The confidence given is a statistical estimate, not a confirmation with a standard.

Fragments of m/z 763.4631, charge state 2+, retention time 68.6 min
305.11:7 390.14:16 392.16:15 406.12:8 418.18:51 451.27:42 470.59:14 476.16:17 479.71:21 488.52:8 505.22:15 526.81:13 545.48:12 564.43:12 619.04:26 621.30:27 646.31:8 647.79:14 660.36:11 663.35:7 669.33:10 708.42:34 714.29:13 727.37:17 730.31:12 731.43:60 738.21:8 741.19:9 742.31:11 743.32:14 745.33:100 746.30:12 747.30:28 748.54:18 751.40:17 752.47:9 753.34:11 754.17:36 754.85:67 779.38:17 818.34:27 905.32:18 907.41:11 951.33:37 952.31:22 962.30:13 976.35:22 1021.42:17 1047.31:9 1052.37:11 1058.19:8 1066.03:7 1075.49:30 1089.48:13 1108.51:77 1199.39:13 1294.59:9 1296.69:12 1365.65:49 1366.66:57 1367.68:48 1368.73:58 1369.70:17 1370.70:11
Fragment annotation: [(451.27, "y1 +K[TMTpro]"), (564.43, "y2 +L"), (621.30, "y3 +G"), (708.42, "y4 +S"), (779.38, "y5 +A"), (907.41, "y6 +Q"), (1021.42, "y7 +N"), (1108.51, "y8 +S"), (418.18, "b1 +[TMTpro]-I"), (505.22, "b2 +S"), (747.30, "b4 +NQ"), (818.34, "b5 +A"), (905.32, "b6 +S"), (962.30, "b7 +G"), (1075.49, "b8 +L"), (730.31, "b4-17"), (390.14, "a1"), (754.17, "precursor-18^2+")]
Possible peptides: {"[TMTpro]-ISNQASGLK[TMTpro]": "secure, 99%"}
Chemical formula: C54[13C]14H118N14[15N]4O20
Precursor error: -0.3 ppm
Explained intensity: 33%
Bond coverage: 8 of 8
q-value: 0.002
Protein: KAT8 regulatory NSL complex subunit 3 (KANSL3, Q9P2N6)
Location: 848-856
Species: Homo sapiens
Neutral mass: 1524.912 Da
Specificity: one end was not made by the enzyme

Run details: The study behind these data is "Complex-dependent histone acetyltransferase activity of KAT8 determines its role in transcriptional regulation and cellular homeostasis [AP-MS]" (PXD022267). The biological material was derived from Homo sapiens. Experimental condition: strain: THP-1; material: cells, anti-FLAG immunoprecipitate; treatment: anti-FLAG pull-down; mixed bait: parental, FLAG-KANSL2, FLAG-KANSL3, FLAG-KAT8. Protein cleavage by trypsin. The instrument in this experiment was Orbitrap Fusion Lumos; ions were fragmented by CID. Fragment tolerance: 0.5 m/z.